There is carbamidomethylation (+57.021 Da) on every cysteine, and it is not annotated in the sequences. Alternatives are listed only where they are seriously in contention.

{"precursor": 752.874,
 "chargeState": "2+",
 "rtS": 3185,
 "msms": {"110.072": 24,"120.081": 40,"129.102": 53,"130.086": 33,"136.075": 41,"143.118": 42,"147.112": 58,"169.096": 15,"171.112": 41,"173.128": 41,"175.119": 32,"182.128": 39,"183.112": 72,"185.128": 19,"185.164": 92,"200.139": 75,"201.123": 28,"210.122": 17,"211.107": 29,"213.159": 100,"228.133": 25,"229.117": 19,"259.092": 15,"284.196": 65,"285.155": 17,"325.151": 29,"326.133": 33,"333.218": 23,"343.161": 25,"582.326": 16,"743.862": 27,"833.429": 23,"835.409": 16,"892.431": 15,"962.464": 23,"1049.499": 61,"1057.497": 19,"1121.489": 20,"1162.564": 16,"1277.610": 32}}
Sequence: QVDLSEEELESVK
ID confidence: confident
PTMs: none | Chemical formula: C63H105N15O27 | Matched intensity: 41% | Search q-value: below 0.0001 | From protein: OBG-type G domain-containing protein (PANT1444_LOCUS7482, A0A7S0HHZ6) | Residues: 223-235 | Precursor neutral mass: 1503.733 Da | Residues whose order the peaks leave open: Q1-V2, E7-E10, S11-V12
Peak labels: 147.112: y1 +K, 333.218: y3 +SV, 833.429: y7, 962.464: y8 +E, 1049.499: y9 +S, 1162.564: y10 +L, 1277.610: y11 +D, 228.133: b2 +QV, 343.161: b3 +D, 129.102: y1-H2O, 130.086: y1-NH3, 210.122: b2-H2O, 211.107: b2-NH3, 325.151: b3-H2O, 326.133: b3-NH3, 200.139: a2, 743.862: parent-H2O(2+)

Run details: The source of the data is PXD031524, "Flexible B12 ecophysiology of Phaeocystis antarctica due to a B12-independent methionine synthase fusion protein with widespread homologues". The sample is from Phaeocystis antarctica. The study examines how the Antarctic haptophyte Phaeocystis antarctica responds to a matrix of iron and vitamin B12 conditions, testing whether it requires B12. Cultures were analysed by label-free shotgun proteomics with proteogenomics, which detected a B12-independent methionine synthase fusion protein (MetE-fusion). Digestion of the proteins employed trypsin. Which instrument? Q Exactive.